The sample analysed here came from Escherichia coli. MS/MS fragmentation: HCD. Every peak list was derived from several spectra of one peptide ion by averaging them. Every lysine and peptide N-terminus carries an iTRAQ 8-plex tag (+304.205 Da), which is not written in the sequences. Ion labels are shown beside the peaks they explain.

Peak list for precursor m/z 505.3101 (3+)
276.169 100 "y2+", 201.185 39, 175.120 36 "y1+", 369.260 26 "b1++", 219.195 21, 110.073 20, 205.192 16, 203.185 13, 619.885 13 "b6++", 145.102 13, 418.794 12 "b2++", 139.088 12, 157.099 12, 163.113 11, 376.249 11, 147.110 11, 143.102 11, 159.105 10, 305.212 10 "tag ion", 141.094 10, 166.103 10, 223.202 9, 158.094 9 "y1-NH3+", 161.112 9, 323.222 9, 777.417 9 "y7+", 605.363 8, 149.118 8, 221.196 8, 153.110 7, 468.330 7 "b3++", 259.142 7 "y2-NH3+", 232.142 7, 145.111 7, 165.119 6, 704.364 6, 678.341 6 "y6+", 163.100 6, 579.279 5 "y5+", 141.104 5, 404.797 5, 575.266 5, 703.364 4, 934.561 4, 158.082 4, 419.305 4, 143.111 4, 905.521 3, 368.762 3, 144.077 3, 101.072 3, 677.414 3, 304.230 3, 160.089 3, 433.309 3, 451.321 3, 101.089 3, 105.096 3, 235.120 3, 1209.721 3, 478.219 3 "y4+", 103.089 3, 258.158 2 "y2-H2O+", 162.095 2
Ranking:
* KVVTSDTR, probability 99%
PTMs: only the fixed ones | Cleavages seen: 6 of 7 | Source protein: Ribosomal RNA large subunit methyltransferase G (rlmG, P42596) | Residues whose order the peaks leave open: S5-D6